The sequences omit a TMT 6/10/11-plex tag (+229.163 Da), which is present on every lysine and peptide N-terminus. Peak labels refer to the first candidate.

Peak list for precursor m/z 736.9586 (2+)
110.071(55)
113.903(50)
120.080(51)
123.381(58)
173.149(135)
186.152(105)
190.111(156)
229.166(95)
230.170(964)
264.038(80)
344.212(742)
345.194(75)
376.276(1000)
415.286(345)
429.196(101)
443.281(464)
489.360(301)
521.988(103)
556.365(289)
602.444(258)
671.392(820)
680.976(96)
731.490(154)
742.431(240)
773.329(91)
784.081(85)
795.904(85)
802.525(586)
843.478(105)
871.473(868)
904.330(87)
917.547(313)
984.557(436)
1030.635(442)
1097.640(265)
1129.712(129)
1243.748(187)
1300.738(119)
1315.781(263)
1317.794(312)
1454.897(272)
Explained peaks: 376.276 (y1) | 230.170 (intact tag) | 871.473 (b6) | 671.392 (b4) | 344.212 (b1) | 802.525 (y5) | 443.281 (b2) | 1030.635 (y7) | 984.557 (b7) | 415.286 (a2) | 917.547 (y6) | 489.360 (y2) | 556.365 (b3) | 1097.640 (b8) | 602.444 (y3) | 742.431 (b5) | 731.490 (y4) | 1129.712 (y8) | 843.478 (a6) | 429.196 (int LDAE)
Proposed peptide: NVLDAEIIK
Confidence in the match: very strong
Also possible: none close
Mods: only the fixed ones | Chemical formula: C61[13C]8H119N13[15N]2O19 | Monoisotopic mass: 1471.9016 Da | Explained intensity: 77% | Source protein: Kinetochore associated 1 (KNTC1, A0A8C0PTK0) | Species: Canis lupus | Residues whose order the peaks leave open: none

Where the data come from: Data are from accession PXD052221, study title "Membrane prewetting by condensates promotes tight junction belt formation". Species of origin: Canis lupus familiaris. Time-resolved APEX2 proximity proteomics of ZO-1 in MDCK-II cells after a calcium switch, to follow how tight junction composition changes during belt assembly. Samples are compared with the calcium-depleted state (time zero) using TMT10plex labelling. Sample conditions: strain: MDCK-II. Proteolytic enzyme: trypsin. MS used: Orbitrap Fusion Lumos.